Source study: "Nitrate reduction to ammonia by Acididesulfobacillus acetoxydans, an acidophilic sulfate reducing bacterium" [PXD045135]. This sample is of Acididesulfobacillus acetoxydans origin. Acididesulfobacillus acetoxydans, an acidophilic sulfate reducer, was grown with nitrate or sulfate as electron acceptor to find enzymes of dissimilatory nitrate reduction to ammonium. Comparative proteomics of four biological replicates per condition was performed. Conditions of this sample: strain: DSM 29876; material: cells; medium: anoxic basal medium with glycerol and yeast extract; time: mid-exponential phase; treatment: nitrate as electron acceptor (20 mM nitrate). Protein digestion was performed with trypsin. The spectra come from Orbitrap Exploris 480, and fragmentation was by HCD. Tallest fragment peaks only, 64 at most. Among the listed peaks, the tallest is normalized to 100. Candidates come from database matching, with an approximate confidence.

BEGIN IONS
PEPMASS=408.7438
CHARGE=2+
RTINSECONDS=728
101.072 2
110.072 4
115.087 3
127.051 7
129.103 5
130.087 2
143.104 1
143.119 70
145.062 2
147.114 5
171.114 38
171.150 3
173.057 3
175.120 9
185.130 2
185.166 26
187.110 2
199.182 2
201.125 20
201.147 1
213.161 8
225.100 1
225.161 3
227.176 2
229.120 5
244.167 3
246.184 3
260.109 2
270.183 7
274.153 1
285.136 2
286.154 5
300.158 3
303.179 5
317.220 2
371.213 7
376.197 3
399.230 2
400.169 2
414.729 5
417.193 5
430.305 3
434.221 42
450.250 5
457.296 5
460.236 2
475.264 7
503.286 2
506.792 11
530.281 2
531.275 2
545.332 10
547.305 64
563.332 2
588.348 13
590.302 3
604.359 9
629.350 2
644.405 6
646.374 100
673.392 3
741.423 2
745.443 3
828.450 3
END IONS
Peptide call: AVVIMQR, 0.99
PTMs: none; Calculated mass: 815.4687 Da; Error: +5.3 ppm; Matched intensity: 67%; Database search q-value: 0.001; Neutral mass: 815.473 Da; Stretches of unproven order: none
Annotation: 175.120: y1 | 303.179: y2 | 434.221: y3 | 547.305: y4 | 274.153: y4²⁺ | 646.374: y5 | 745.443: y6 | 171.114: b2 | 270.183: b3 | 286.154: y2-NH3 | 417.193: y3-NH3 | 530.281: y4-NH3 | 629.350: y5-NH3 | 143.119: a2 | 185.166: internal VI-CO | 213.161: internal VI | 260.109: internal MQ | 101.072: Imm-Q